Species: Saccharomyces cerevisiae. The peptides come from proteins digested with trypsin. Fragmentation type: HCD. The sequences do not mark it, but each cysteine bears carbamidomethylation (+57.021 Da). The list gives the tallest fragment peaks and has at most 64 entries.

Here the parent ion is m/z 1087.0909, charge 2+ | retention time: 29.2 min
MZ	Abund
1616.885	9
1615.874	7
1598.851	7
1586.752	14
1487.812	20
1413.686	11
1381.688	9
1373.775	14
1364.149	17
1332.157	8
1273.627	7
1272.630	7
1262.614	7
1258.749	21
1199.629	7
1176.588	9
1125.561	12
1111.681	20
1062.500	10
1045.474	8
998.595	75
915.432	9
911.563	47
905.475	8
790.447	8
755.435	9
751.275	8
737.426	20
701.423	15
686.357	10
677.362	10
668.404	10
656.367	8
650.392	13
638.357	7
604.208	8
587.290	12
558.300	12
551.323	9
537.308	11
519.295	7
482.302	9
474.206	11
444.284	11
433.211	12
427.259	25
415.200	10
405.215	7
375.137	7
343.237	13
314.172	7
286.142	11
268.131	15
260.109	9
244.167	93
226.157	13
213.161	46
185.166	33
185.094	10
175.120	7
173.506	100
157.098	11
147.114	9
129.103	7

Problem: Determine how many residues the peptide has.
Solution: A total of 20 residues.

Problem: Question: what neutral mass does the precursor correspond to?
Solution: 2172.167 Da. Working: subtract the proton mass 1.00728 from the m/z, then multiply by 2.

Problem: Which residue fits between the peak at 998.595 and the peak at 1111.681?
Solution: With a residue mass of 113.084, leucine or isoleucine (L/I) matches the gap of 113.086.

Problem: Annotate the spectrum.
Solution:
147.114 → y1 +K
244.167 → y2 +P
343.237 → y3 +V
444.284 → y4 +T
701.423 → y7 +GSL
911.563 → y9 +PL
998.595 → y10 +S
1111.681 → y11 +I
1258.749 → y12 +F
1373.775 → y13 +D
1487.812 → y14 +N
1615.874 → y15 +Q
213.161 → b2 +IV
427.259 → b4 +VD
558.300 → b5 +M
686.357 → b6 +Q
915.432 → b8 +ND
1062.500 → b9 +F
1262.614 → b11 +IS
129.103 → y1-H2O
226.157 → y2-H2O
1598.851 → y15-NH3
1045.474 → b9-NH3
185.166 → a2
157.098 → internal SP-CO
185.094 → internal SP
260.109 → internal MQ
314.172 → internal VVD
375.137 → internal DMQ
474.206 → internal VDMQ
1616.885 → y15 iso1

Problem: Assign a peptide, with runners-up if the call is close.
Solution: IVVDMQNDFISPLGSLTVPK, probability 99%

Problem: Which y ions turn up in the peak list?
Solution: y1, y2, y3, y4, y7, y9, y10, y11, y12, y13, y14 and y15.

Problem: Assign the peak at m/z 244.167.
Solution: The annotation at m/z 244.167 is y2, which stands for the last 2 residues (PK), charge 1+.

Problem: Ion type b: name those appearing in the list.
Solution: b2, b4, b5, b6, b8, b9 and b11.

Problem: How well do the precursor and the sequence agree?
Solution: Calculated m/z 1087.0823 implies an error of +7.9 ppm.